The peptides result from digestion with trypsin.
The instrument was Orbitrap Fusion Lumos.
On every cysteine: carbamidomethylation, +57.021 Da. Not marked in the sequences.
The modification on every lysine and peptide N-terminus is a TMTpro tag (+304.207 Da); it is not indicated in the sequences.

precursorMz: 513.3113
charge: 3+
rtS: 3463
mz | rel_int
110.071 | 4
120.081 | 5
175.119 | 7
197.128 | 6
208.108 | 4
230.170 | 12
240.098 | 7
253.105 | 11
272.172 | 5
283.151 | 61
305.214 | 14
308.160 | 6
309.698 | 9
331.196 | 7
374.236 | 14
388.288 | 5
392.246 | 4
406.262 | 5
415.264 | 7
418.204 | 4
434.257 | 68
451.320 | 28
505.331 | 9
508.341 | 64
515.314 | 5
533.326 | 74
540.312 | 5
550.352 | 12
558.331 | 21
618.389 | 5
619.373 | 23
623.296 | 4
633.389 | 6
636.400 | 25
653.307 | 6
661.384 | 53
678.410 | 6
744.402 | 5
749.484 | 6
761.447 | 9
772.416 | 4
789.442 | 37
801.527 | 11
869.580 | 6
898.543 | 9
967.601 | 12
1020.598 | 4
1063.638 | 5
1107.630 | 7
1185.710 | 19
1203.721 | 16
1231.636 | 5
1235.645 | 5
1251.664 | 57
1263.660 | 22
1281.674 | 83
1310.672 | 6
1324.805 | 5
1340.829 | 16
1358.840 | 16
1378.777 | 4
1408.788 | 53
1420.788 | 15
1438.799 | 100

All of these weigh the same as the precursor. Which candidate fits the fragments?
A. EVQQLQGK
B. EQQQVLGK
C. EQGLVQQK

Answer: A, EVQQLQGK. For the b and y ions, the match counts are 8 for A, 3 for B and 2 for C.

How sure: 99%
Peak assignments: y1 451.320 | y2 508.341 | y3 636.400 | y4 749.484 | b1 434.257 | b2 533.326 | b3 661.384 | b4 789.442 | y3-H2O 618.389 | y3-NH3 619.373 | b2-H2O 515.314 | b4-NH3 772.416 | a1 406.262 | a2 505.331 | a3 633.389 | a4 761.447 | tag ion 305.214